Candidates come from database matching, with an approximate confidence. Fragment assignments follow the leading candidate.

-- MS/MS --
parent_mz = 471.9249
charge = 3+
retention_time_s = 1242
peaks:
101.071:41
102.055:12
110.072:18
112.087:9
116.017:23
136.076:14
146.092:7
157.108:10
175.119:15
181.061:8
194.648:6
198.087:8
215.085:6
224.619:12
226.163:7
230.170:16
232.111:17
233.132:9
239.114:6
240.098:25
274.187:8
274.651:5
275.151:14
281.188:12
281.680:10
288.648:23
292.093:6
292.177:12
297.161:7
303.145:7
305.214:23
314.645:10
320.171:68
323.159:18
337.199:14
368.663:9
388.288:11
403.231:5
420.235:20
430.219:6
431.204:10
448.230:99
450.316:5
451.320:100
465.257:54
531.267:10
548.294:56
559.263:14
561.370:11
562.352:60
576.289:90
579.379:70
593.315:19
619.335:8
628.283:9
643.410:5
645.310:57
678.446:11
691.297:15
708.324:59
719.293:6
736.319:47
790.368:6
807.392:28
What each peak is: [(451.320, "y1"), (448.230, "b3"), (576.289, "b4"), (579.379, "y2"), (320.171, "b2"), (562.352, "y2-NH3"), (708.324, "a5"), (548.294, "a4"), (736.319, "b5"), (101.071, "immonium Q"), (288.648, "b4^2"), (305.214, "whole tag"), (420.235, "a3"), (559.263, "b4-NH3"), (136.076, "immonium Y"), (292.177, "a2"), (224.619, "b3^2"), (678.446, "y3"), (561.370, "y2-H2O"), (431.204, "b3-NH3"), (281.680, "y2-NH3^2"), (112.087, "immonium R-NH3"), (368.663, "b5^2"), (226.163, "y1^2"), (303.145, "b2-NH3"), (430.219, "b3-H2O"), (719.293, "b5-NH3")]
Best match: RYQQC[+57.0215]VQK[+304.2071]
Match confidence: confident
Mass error: +0.7 ppm
Share of listed intensity explained: 64%
Protein's organism: Homo sapiens
Order not fixed by the main ion series: R1-Y2

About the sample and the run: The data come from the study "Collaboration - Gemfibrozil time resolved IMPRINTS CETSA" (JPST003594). The sample comes from Homo sapiens. Sample conditions: strain: PC3; fraction: 5. Proteolysis: trypsin. MS2 spectra: HCD, acquired on Q Exactive.